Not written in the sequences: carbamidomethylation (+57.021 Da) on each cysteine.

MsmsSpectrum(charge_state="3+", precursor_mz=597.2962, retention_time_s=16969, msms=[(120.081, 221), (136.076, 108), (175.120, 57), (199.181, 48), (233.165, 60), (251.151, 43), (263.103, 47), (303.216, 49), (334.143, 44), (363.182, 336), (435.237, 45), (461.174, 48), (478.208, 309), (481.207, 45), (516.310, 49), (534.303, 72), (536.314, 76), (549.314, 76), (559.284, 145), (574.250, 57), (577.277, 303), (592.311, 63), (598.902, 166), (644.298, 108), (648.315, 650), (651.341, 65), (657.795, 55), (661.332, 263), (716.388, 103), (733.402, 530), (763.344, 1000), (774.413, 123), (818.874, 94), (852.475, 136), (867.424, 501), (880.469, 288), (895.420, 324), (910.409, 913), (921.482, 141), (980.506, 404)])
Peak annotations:
| m/z | ion |
|---|---|
| 175.120 | y_1+ +R |
| 363.182 | y_3+ +GM |
| 478.208 | y_4+ +D |
| 577.277 | y_5+ +V |
| 648.315 | y_6+ +A |
| 763.344 | y_7+ +D |
| 910.409 | y_8+ +F |
| 435.237 | b_4+ |
| 534.303 | b_5+ +V |
| 733.402 | b_7+ +QA |
| 880.469 | b_8+ +F |
| 852.475 | a_8+ |
| 251.151 | internal HL |
| 263.103 | internal FD |
| 334.143 | internal FDA |
| 481.207 | internal AFFD |
| 120.081 | immonium F |
Best candidate: SPHLVQAFFDAVDGMR
How sure: 99%
Competing matches: n/a
Chemical formula: C80H120N22O23S | Calculated monoisotopic mass: 1788.8617 Da

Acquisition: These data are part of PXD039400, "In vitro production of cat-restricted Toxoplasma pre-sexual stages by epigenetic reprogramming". The study's record names Homo sapiens and Toxoplasma gondii RH. Sample details: strain: RH AP2XII-1 mAID / AP2XI-2 mAID; material: infected human foreskin fibroblast cells; genotype: AP2XII-1 and AP2XI-2 conditional double knockdown (auxin-inducible degron); treatment: indole-3-acetic acid (AP2 depletion); time: 48 h; medium: DMEM with 10% fetal bovine serum. Proteins were cut into peptides with trypsin. Mass spectrometer: Q Exactive HF.